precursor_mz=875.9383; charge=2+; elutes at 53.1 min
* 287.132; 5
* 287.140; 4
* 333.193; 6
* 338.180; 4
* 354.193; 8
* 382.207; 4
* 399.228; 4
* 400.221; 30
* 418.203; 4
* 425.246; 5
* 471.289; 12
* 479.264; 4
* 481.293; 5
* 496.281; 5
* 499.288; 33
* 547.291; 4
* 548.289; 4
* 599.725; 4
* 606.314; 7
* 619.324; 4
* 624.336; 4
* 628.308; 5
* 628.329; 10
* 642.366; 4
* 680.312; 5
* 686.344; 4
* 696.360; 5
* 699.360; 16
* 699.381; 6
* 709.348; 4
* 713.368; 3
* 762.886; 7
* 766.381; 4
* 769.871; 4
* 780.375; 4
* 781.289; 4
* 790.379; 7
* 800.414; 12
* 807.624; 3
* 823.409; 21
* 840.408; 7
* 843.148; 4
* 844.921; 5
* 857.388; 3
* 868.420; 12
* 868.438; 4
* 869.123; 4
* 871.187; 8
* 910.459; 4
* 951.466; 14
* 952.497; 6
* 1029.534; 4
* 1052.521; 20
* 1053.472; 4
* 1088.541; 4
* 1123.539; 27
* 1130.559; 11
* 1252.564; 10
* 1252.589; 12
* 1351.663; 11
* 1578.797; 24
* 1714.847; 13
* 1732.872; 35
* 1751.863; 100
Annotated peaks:
y(2): 333.19
y(4): 548.29
y(5): 619.32
y(6): 766.38
y(7): 823.41
y(9): 951.47
y(10): 1052.52
y(11): 1123.54
y(12): 1252.59
y(13): 1351.66
y(16): 1578.80
b(4): 287.13
b(5): 400.22
b(6): 499.29
b(7): 628.33
b(8): 699.36
b(9): 800.41
b(5)-H2O: 382.21
b(11)-H2O: 910.46
a(6): 471.29
Top candidate: TAGGLVEATGAGFANTWK
Match confidence: confident
Competing matches: none
Modifications: none
Chemical formula: C78H119N21O25
Share of listed intensity explained: 43%
Bond coverage: 12 of 17
Measured neutral mass: 1749.862 Da
Order taken from the database: T1-A2, G10-A11, N15-T16, W17-K18

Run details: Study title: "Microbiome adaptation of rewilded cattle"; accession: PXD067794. The sample material stems from Bos taurus. Recorded for this sample: material: feces; setting: rewilded free-ranging herd, forest and coastal foraging; extract: microbial cell protein, in-gel tryptic digest. Digest: trypsin. Analysis was carried out on timsTOF Pro.